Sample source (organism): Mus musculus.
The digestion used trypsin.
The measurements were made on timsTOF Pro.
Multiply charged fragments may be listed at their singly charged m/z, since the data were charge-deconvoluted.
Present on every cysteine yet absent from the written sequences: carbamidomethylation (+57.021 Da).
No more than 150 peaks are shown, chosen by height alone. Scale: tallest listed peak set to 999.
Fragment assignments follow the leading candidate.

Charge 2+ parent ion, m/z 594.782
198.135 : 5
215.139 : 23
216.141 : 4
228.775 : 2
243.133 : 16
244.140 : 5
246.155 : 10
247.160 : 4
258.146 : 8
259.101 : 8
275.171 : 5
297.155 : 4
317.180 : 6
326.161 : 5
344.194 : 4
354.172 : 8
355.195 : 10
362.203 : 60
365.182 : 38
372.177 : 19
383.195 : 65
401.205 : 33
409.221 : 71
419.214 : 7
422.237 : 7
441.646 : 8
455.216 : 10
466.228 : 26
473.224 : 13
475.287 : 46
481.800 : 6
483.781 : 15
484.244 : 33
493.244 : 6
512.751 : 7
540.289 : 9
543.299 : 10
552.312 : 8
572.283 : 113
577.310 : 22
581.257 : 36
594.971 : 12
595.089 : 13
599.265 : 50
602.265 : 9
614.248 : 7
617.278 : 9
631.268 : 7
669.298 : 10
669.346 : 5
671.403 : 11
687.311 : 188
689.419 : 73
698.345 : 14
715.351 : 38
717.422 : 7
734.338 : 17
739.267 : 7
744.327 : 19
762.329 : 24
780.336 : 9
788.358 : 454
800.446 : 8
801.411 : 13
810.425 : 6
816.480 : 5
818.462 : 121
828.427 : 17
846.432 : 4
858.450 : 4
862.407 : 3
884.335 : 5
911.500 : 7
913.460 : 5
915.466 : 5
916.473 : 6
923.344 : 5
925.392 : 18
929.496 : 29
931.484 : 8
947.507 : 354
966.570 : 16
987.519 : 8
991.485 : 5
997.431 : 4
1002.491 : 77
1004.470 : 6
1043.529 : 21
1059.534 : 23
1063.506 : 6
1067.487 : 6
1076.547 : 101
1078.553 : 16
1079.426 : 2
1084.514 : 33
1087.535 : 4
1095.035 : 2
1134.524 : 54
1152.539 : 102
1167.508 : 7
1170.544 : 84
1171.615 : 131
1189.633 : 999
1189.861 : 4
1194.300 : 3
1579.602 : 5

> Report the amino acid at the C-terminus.
R (arginine).

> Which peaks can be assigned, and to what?
246.155 = y_2; 247.160 = y_2 13C; 383.195 = b_3-H2O; 401.205 = b_3; 409.221 = y_3; 484.244 = b_4-H2O; 572.283 = y_4; 599.265 = b_5-H2O; 617.278 = b_5; 669.298 = y_5-H2O; 687.311 = y_5; 762.329 = b_6-H2O; 780.336 = b_6; 788.358 = y_6; 925.392 = b_7-H2O; 1002.491 = y_7

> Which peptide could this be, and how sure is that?
- EGK[hydroxyisobutyryl]TDYYAR (high)

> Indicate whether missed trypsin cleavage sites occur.
There are none.

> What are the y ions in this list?
y2, y3, y4, y5, y6 and y7.

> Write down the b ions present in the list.
b3, b5 and b6.